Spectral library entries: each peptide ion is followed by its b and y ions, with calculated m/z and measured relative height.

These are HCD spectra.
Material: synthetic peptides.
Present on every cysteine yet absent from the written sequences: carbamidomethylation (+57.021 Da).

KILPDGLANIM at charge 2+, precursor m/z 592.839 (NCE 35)
150.058 644 = y1, 242.186 52 = b2,
263.142 299 = y2, 312.689 6 = b6^2,
355.270 505 = b3, 369.231 45 = b7^2,
377.185 19 = y3, 404.750 66 = b8^2,
448.222 11 = y4, 452.323 5 = b4,
461.771 57 = b9^2, 518.313 64 = b10^2,
567.350 65 = b5, 618.328 8 = y6,
624.372 182 = b6, 737.456 330 = b7,
808.493 344 = b8, 830.408 106 = y8,
922.536 999 = b9, 943.492 10 = y9,
1035.620 136 = b10

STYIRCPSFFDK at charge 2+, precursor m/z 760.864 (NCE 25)
147.113 769 = y1, 189.087 82 = b2,
262.140 859 = y2, 352.150 102 = b3,
409.208 570 = y3, 556.277 257 = y4,
556.763 88 = b9^2, 585.292 80 = y9^2,
621.336 275 = b5, 630.298 82 = b10^2,
666.824 508 = y10^2, 687.811 123 = b11^2,
740.361 340 = y6, 781.366 327 = b6,
900.392 367 = y7, 965.451 323 = b8,
1056.493 113 = y8, 1112.519 742 = b9,
1259.588 781 = b10, 1374.615 999 = b11

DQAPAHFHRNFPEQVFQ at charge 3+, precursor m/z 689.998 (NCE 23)
147.076 398 = y1, 244.093 143 = b2,
294.145 388 = y2, 315.130 60 = b3,
393.213 19 = y3, 587.779 7 = b10^2,
620.279 11 = b6, 661.313 51 = b11^2,
709.839 12 = b12^2, 747.367 15 = y6,
767.347 8 = b7, 774.361 66 = b13^2,
793.387 12 = y12^2, 838.390 537 = b14^2,
877.432 221 = y14^2, 887.924 999 = b15^2,
912.950 201 = y15^2, 961.458 610 = b16^2,
1321.619 10 = b11

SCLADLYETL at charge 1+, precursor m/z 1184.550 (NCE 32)
132.102 33 = y1, 233.150 100 = y2,
248.070 999 = b2, 361.154 684 = b3,
432.191 337 = b4, 547.218 644 = b5,
660.302 199 = b6, 823.365 81 = b7

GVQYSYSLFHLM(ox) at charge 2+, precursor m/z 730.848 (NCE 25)
157.097 310 = b2, 166.053 61 = y1,
279.137 103 = y2, 285.156 999 = b3,
416.196 282 = y3, 448.219 188 = b4,
463.726 20 = y7^2, 535.251 165 = b5,
563.265 347 = y4, 588.773 15 = y9^2,
648.325 21 = b11^2, 652.803 295 = y10^2,
676.349 226 = y5, 698.314 50 = b6,
702.337 14 = y11^2, 763.381 611 = y6,
785.346 30 = b7, 898.430 33 = b8,
926.444 599 = y7, 1013.476 923 = y8,
1045.499 14 = b9, 1176.539 829 = y9,
1182.558 28 = b10, 1295.642 18 = b11,
1304.598 61 = y10

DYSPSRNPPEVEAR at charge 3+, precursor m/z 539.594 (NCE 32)
175.119 38 = y1, 237.637 7 = y4^2,
246.156 171 = y2, 279.098 229 = b2,
350.685 41 = y6^2, 366.130 54 = b3,
375.199 36 = y3, 399.211 152 = y7^2,
410.683 3 = b7^2, 456.233 8 = y8^2,
459.209 4 = b8^2, 474.267 81 = y4,
534.283 15 = y9^2, 577.799 75 = y10^2,
603.310 66 = y5, 626.326 900 = y11^2,
669.842 999 = y12^2, 700.362 166 = y6,
706.315 13 = b6, 751.373 9 = y13^2,
797.415 61 = y7, 820.358 86 = b7,
911.458 21 = y8, 917.411 1 = b8,
1143.506 2 = b10

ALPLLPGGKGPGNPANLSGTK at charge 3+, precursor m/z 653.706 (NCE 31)
147.113 44 = y1, 185.128 52 = b2,
248.160 11 = y2, 282.181 63 = b3,
305.182 13 = y3, 310.174 7 = y6^2,
392.214 31 = y4, 394.219 21 = y8^2,
395.265 99 = b4, 505.298 11 = y5,
508.349 41 = b5, 619.341 27 = y6,
620.836 19 = y13^2, 649.347 34 = y14^2,
677.857 60 = y15^2, 690.378 11 = y7,
726.384 999 = y16^2, 782.926 199 = y17^2,
787.431 75 = y8, 839.468 36 = y18^2,
887.994 70 = y19^2, 901.474 11 = y9,
958.495 10 = y10, 1055.548 32 = y11,
1112.569 63 = y12, 1451.760 16 = y16

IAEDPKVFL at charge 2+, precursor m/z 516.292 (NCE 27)
132.102 210 = y1, 185.128 774 = b2,
279.170 176 = y2, 302.197 22 = y5^2,
314.171 75 = b3, 327.676 4 = b6^2,
359.710 4 = y6^2, 377.211 10 = b7^2,
378.239 14 = y3, 424.232 8 = y7^2,
429.198 119 = b4, 450.745 26 = b8^2,
459.750 19 = y8^2, 506.334 43 = y4,
526.251 4 = b5, 603.386 999 = y5,
654.346 47 = b6, 718.413 169 = y6,
753.414 227 = b7, 847.456 492 = y7,
900.483 211 = b8, 918.493 576 = y8

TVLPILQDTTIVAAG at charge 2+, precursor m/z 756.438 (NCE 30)
147.076 315 = y2, 201.123 999 = b2,
218.114 198 = y3, 314.207 441 = b3,
317.182 117 = y4, 981.562 250 = b9,
1082.609 189 = b10, 1195.693 123 = b11

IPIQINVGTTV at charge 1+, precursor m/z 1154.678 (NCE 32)
211.144 185 = b2, 219.134 19 = y2,
320.182 10 = y3, 324.228 82 = b3,
452.287 999 = b4, 476.271 33 = y5,
565.371 358 = b5, 590.314 39 = y6,
679.414 438 = b6, 703.398 23 = y7,
778.482 313 = b7, 835.504 64 = b8,
936.551 36 = b9, 1041.594 42 = y10